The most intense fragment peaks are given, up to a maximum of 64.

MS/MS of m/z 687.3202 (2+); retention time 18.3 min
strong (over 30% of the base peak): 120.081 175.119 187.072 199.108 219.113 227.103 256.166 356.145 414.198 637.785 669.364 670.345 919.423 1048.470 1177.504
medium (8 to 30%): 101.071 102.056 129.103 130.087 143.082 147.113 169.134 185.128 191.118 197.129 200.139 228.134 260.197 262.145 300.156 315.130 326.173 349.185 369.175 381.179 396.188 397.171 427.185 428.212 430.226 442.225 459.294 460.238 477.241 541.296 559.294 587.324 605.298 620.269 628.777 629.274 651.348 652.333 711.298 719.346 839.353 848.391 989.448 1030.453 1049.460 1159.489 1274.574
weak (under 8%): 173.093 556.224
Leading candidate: VPEEAENQQSSR [0.99]
Modified residues: none | Precursor mass error: +2.9 ppm | Taxon: Caenorhabditis elegans | Precursor neutral mass: 1372.626 Da | Stretches of unproven order: none
Peak labels: 175.12 = y1; 349.19 = y3; 477.24 = y4; 605.30 = y5; 719.35 = y6; 848.39 = y7; 919.42 = y8; 1048.47 = y9; 1177.50 = y10; 1274.57 = y11; 637.79 = y11++; 197.13 = b2; 326.17 = b3; 1030.45 = y9-H2O; 1159.49 = y10-H2O; 628.78 = y11-H2O++; 629.27 = y11-NH3++; 169.13 = a2; 315.13 = internal-AEN; 356.15 = internal-PEE; 427.19 = internal-PEEA; 556.22 = internal-PEEAE; 101.07 = imm Q; 102.06 = imm E

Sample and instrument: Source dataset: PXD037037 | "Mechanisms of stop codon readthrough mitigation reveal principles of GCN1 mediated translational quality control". The study covers Caenorhabditis elegans and Homo sapiens. Peptides were generated by digestion with trypsin. MS instrument: Q Exactive HF | fragmentation: HCD.